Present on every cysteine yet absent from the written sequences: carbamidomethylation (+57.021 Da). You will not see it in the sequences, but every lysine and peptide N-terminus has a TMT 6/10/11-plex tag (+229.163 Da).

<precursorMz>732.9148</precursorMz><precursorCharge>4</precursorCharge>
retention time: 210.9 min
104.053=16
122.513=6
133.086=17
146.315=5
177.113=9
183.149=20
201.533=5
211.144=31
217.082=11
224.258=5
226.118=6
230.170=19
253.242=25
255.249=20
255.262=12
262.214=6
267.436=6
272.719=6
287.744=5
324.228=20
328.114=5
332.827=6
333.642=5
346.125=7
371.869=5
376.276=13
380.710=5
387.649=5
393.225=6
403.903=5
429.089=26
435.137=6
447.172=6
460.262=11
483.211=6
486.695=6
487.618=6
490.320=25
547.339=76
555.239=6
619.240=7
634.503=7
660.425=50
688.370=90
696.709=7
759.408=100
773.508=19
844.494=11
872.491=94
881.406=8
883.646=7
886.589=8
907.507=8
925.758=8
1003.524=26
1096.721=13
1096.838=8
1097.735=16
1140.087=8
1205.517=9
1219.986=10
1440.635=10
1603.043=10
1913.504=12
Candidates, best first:
1. TELDALMTDETIGNVPILILGNK	0.99
Modifications: only the fixed ones
Elemental formula: C124[13C]8H224N28[15N]2O41S
Theoretical neutral mass: 2927.6295 Da
Explained intensity: 65%
Bond coverage: 12 of 22
Species: Cyprinodon variegatus
Precursor neutral mass: 2927.630 Da
Order not shown by the fragments: T1-E2, L3-D4, T8-V15, P16-I17
Peak identities:
y(1)	376.276
y(2)	490.320
y(3)	547.339
y(4)	660.425
y(5)	773.508
y(6)	886.589
y(8)	1096.721
b(2)	460.262
b(4)	688.370
b(5)	759.408
b(6)	872.491
b(7)	1003.524
a(6)	844.494
internal PI-CO	183.149
internal PI	211.144
internal TD	217.082
internal PIL	324.228
internal TDE-H2O	328.114
internal TDE	346.125
internal TDET	447.172
imm(M)	104.053
tag ion	230.170

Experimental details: Species: Cyprinodon variegatus. The study asks how the synthetic estrogen ethinyl estradiol changes the liver proteome of adult male sheepshead minnow. Fish were exposed to 100 ng/L ethinyl estradiol or a DMSO solvent control for 7 days. Five pools per treatment, each of three fish, were labelled in one TMT10-plex set and split into 8 fractions. Sample conditions: run type: fraction series; material: liver; sex: male; TMT mix: 5 ethinyl estradiol 100 ng/L pools and 5 solvent control (DMSO) pools; time: 7 days exposure. Proteins were proteolysed with trypsin. The instrument used was LTQ Orbitrap Elite.